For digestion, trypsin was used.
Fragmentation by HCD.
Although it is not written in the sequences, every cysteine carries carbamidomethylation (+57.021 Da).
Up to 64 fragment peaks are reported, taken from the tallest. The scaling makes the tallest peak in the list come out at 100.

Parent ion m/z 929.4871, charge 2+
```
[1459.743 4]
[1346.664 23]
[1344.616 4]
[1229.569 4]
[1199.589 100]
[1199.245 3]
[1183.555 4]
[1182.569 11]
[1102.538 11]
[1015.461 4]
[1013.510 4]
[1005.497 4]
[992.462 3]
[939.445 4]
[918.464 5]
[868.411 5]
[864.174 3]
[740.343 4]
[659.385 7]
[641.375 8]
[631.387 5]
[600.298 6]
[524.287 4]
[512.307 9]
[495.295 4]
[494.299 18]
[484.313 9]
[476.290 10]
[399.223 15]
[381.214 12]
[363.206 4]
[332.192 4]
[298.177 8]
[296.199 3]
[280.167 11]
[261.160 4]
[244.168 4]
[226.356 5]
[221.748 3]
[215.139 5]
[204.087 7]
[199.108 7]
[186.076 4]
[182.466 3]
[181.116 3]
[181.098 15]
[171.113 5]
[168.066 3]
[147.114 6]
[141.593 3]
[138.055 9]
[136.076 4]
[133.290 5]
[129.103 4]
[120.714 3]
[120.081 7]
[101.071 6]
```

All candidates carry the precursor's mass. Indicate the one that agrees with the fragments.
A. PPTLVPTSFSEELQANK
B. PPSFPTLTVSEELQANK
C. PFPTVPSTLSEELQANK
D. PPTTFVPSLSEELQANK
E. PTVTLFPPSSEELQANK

Final answer: E, PTVTLFPPSSEELQANK. Ion types: b and y; matched: 4 for A, 4 for B, 4 for C, 4 for D and 12 for E.

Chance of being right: 99%
Marked peaks: 101.071 is Q immonium, 120.081 is F immonium, 129.103 is y1-H2O, 147.114 is y1, 171.113 is a2, 181.098 is b2-H2O, 199.108 is b2, 215.139 is int. TL, 261.160 is int. LF, 280.167 is b3-H2O, 298.177 is b3, 332.192 is y3, 381.214 is b4-H2O, 399.223 is b4, 484.313 is a5, 494.299 is b5-H2O, 512.307 is b5, 600.298 is y11^2+, 918.464 is y8, 1102.538 is y10, 1182.569 is y11-NH3, 1199.589 is y11, 1346.664 is y12, 1459.743 is y13